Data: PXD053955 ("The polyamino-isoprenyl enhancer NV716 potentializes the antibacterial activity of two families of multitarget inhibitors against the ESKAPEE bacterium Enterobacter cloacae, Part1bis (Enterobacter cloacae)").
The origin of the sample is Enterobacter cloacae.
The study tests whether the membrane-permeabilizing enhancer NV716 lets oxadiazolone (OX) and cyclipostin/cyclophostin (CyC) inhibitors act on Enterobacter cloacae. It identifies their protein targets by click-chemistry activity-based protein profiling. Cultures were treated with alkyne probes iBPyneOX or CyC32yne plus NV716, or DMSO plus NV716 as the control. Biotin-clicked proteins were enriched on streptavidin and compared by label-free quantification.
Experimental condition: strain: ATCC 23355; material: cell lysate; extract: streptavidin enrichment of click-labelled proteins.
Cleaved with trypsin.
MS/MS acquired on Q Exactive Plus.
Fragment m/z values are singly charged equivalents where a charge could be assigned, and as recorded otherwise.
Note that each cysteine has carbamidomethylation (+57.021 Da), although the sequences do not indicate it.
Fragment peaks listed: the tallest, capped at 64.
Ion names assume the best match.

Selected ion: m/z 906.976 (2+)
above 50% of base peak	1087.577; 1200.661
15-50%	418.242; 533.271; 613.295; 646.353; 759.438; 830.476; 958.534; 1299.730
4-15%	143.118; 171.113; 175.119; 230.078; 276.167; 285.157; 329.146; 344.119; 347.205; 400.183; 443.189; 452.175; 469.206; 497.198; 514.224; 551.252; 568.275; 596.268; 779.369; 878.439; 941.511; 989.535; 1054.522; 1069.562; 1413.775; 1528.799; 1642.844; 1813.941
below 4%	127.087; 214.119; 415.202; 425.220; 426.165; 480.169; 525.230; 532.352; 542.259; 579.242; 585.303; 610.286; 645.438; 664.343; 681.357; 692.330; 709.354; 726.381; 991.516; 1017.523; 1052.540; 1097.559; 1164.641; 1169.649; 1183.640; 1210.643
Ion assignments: 175.119: y_1; 276.167: y_2; 347.205: y_3; 418.242: y_4; 533.271: y_5; 646.353: y_6; 759.438: y_7; 830.476: y_8; 958.534: y_9; 1087.577: y_10; 1200.661: y_11; 1299.730: y_12; 1413.775: y_13; 1528.799: y_14; 1642.844: y_15; 171.113: b_2; 285.157: b_3; 400.183: b_4; 514.224: b_5; 613.295: b_6; 726.381: b_7; 1054.522: b_10; 941.511: y_9-NH3; 1069.562: y_10-H2O; 1183.640: y_11-NH3; 497.198: b_5-NH3; 596.268: b_6-NH3; 709.354: b_7-NH3; 143.118: a_2; 585.303: a_6; 214.119: int(VN); 230.078: int(ND); 329.146: int(VND); 344.119: int(NDN); 443.189: int(VNDN)
Assignment: AVNDNVLEQAILDAATR, near certain, 99%
PTMs: none
Elemental formula: C76H129N23O28
Theoretical neutral mass: 1811.9377 Da
Cleavages seen: 15 of 16
Protein's organism: Enterobacter cloacae
Measured neutral mass: 1811.937 Da
Residues whose order the peaks leave open: A1-V2